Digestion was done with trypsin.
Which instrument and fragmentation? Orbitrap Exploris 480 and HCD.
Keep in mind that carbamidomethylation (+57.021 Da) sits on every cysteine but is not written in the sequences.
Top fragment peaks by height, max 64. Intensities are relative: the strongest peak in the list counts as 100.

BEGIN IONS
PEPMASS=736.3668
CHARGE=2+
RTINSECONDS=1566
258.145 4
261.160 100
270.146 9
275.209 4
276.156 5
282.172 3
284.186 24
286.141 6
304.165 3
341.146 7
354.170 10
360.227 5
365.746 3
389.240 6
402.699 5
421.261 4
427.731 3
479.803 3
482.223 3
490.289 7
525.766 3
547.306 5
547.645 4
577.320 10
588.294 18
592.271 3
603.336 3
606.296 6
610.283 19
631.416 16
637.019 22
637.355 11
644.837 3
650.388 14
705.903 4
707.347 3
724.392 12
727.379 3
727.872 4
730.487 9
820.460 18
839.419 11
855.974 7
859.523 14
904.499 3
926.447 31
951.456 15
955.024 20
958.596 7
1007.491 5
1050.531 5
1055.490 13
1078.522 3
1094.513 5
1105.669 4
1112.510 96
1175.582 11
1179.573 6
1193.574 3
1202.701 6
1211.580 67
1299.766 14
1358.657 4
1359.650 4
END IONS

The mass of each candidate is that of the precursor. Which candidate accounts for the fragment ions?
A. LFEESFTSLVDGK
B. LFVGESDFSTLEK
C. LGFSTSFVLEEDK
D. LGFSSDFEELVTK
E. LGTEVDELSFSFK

B fits best.

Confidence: 99%
Peak annotations:
- b2, 261.160
- y10, 1112.510
- y11, 1211.580
- y8, 926.447
- y9, 1055.490
- y6, 724.392
- y7, 839.419
- y5, 577.320
- y4, 490.289
- y11^2, 606.296
- y3, 389.240
- int. VGE, 286.141
- y10-H2O, 1094.513
- b3, 360.227
- y2, 276.156
- y2-H2O, 258.145
- y12 M+1, 1359.650
- y12, 1358.657
- y11-H2O, 1193.574
- int. FVG, 304.165